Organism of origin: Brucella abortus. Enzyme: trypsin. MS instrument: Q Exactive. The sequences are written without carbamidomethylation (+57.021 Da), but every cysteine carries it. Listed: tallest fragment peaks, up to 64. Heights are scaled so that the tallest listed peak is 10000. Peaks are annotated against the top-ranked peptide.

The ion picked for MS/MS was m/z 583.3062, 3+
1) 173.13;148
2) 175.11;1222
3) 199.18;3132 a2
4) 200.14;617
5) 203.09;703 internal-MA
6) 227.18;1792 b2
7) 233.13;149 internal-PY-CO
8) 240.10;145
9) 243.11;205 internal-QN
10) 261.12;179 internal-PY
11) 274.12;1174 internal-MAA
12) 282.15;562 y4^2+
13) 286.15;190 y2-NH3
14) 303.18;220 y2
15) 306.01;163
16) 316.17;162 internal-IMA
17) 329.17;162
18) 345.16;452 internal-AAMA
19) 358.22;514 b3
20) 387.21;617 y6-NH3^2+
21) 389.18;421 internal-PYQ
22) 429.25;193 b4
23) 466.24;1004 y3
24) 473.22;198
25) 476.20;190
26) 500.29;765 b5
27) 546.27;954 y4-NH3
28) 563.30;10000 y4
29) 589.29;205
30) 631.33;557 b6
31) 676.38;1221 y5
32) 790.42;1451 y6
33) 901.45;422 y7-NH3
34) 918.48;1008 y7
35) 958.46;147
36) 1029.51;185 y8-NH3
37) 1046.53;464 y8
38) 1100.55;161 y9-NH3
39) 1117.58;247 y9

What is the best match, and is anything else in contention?
IIMAAMAQQNIPYQR (confidence 0.99)

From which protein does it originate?
DUF4167 domain-containing protein (BruAb1_1844, Q57B26), residues 72 to 86.

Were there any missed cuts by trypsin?
Count: 0.

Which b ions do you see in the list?
b2, b3, b4, b5 and b6.

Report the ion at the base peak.
What appears at m/z 563.30 is y4, namely the last 4 residues (PYQR), charge 1+.